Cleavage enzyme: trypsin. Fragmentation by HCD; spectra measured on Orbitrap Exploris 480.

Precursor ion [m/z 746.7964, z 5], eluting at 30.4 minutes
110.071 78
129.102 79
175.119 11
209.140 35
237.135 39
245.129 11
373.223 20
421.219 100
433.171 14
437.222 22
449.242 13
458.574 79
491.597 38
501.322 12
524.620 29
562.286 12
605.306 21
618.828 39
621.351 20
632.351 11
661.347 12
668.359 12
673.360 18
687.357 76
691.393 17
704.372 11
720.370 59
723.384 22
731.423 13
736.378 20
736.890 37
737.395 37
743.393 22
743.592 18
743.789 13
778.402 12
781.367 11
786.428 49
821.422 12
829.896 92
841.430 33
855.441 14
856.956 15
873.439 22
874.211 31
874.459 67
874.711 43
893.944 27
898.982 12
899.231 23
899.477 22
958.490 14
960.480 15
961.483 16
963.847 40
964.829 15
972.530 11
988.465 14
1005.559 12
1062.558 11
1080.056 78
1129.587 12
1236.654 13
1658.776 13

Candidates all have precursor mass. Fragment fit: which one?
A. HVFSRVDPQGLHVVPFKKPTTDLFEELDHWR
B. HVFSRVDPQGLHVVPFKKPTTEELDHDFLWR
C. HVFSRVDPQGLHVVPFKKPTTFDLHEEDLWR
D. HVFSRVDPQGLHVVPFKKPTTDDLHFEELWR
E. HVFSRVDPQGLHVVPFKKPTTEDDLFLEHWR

HVFSRVDPQGLHVVPFKKPTTEELDHDFLWR, candidate B. Compare the matched b and y ions: 23 for A, 28 for B, 23 for C, 23 for D and 23 for E.

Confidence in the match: high
Fragment matches: immonium H = 110.071, y1 = 175.119, a2 = 209.140, b2 = 237.135, internal-PF = 245.129, internal-PFK = 373.223, b7++ = 421.219, y6++ = 437.222, b12+++ = 458.574, b13+++ = 491.597, internal-PFKK = 501.322, b14+++ = 524.620, b10++ = 562.286, b11++ = 618.828, y4 = 621.351, internal-PQGLHV = 632.351, b12++ = 687.357, b18+++ = 691.393, y17+++ = 720.370, y5 = 736.378, b13++ = 736.890, b13++ isotope = 737.395, prec-NH3^5 = 743.393, prec-NH3^5 isotope = 743.592, prec-NH3^5 2nd isotope = 743.789, y12++ = 781.367, b14++ = 786.428, y13++ = 829.896, b7 = 841.430, y6 = 873.439, y14++ = 893.944, b16-H2O++ = 899.477, y24+++ = 963.847, b17++ = 972.530, y7 = 988.465, y17++ = 1080.056, y18++ = 1129.587, b11 = 1236.654, y13 = 1658.776